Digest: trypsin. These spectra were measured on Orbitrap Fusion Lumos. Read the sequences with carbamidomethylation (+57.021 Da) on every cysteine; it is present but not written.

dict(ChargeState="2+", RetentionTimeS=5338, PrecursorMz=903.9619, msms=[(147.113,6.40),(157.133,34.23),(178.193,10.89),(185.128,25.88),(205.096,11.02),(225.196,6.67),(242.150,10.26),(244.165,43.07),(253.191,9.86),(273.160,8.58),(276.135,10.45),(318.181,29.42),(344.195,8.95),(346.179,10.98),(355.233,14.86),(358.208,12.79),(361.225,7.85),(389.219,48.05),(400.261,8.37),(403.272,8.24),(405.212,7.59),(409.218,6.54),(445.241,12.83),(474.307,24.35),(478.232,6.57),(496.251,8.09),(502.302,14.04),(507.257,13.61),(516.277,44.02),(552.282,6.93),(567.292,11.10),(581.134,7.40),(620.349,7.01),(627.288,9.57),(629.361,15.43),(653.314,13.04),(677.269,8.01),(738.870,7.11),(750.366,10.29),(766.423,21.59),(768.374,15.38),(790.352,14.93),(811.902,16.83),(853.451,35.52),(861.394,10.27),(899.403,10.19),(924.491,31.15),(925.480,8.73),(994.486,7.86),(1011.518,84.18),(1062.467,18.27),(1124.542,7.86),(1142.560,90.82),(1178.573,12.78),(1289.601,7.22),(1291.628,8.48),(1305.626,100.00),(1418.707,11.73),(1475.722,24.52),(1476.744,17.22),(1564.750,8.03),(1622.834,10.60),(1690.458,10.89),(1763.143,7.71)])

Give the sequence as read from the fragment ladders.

The precursor ion (m/z 903.9619, charge 2+) has a neutral mass of 1805.909 Da.

Stepping through the y ions from the C-terminus, beginning from water plus a proton (19.018):
y1 147.113: +128.095 = K
y2 244.165: +97.052 = P
y3 358.208: +114.043 = N
y4 445.241: +87.033 = S
y5 516.277: +71.036 = A
y6 629.361: +113.084 = L/I
y7 766.423: +137.062 = H
y8 853.451: +87.028 = S
y9 924.491: +71.040 = A
y10 1011.518: +87.027 = S
y11 1142.560: +131.042 = M
y12 1305.626: +163.066 = Y
y13 1418.707: +113.081 = L/I
y14 1475.722: +57.015 = G
What is left from the last y ion to MH+: 331.19 = a stretch of undetermined residues

Starting from a proton (1.007), the b series reads from the N-terminus:
b2 185.128: +184.121 = possibly A + L/I
b4 389.219: +204.091 = possibly F + G
b5 502.302: +113.083 = L/I
b? 1178.573: +676.271 = a stretch of undetermined residues

b 185.128 plus y 1475.722 differs from the neutral mass plus two protons by 147.07 = F

The steps fix <gap 184.121>FGLYMSASHLASNPK, where a mass stands for residues that they leave open. Mass does not tell L from I, so L stands for either.

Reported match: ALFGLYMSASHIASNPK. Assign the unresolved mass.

The gap of 184.121 is AL, calculated 184.121.
The peptide's calculated mass is 1805.913 Da.

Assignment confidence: 0.99
Fragment matches: y1 = 147.113; y2 = 244.165; y3 = 358.208; y4 = 445.241; y5 = 516.277; y6 = 629.361; y7 = 766.423; y8 = 853.451; y9 = 924.491; y10 = 1011.518; y11 = 1142.560; y12 = 1305.626; y12^2+ = 653.314; y13 = 1418.707; y14 = 1475.722; y15^2+ = 811.902; b2 = 185.128; b4 = 389.219; b5 = 502.302; b11 = 1178.573; y10-17 = 994.486; y11-18 = 1124.542; a2 = 157.133; a4 = 361.225; a5 = 474.307; int(FG) = 205.096; int(LFG) = 318.181; int(ASHI) = 409.218